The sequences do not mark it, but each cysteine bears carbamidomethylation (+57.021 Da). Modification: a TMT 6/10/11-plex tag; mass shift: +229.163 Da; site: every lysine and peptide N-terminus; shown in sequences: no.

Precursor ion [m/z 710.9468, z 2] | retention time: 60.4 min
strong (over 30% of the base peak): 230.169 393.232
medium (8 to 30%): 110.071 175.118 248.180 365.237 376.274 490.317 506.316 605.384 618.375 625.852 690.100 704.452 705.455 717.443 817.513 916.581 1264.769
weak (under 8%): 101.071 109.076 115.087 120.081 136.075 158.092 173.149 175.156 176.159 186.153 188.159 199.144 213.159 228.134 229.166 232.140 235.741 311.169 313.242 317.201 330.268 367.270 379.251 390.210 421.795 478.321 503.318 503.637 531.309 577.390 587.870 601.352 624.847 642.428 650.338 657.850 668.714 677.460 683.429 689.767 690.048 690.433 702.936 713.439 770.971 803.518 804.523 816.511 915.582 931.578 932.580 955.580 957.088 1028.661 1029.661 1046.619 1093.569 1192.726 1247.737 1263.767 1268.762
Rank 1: YIVVVQNK
Assignment confidence: near certain, 99%
Modified residues: only the fixed ones; Molecular formula: C61[13C]8H115N13[15N]2O16; Monoisotopic mass: 1419.8855 Da; Precursor mass error: -4.6 ppm; Backbone bonds with an ion: 7 of 7; From protein: p21-activated protein kinase-interacting protein 1 (Pak1ip1, Q9DCE5); Residues: 179-186; Neutral mass: 1419.879 Da
Marked peaks: 230.17 [tag ion] | 393.23 [b1] | 605.38 [b3] | 506.32 [b2] | 365.24 [a1] | 704.45 [b4] | 376.27 [y1] | 717.44 [y4] | 490.32 [y2] | 618.38 [y3] | 136.08 [imm. Y] | 816.51 [y5] | 478.32 [a2] | 915.58 [y6] | 803.52 [b5] | 601.35 [y3-NH3] | 1028.66 [y7] | 101.07 [imm. Q] | 577.39 [a3] | 931.58 [b6]

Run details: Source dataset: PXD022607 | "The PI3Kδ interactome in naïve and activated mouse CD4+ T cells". Taxonomy: Mus musculus. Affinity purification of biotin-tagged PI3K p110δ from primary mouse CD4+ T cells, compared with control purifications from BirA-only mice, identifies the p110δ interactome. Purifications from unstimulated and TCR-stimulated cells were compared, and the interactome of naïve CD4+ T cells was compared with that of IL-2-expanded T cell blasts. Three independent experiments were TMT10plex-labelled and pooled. For digestion, trypsin was used. Run on Q Exactive Plus, fragmented with HCD.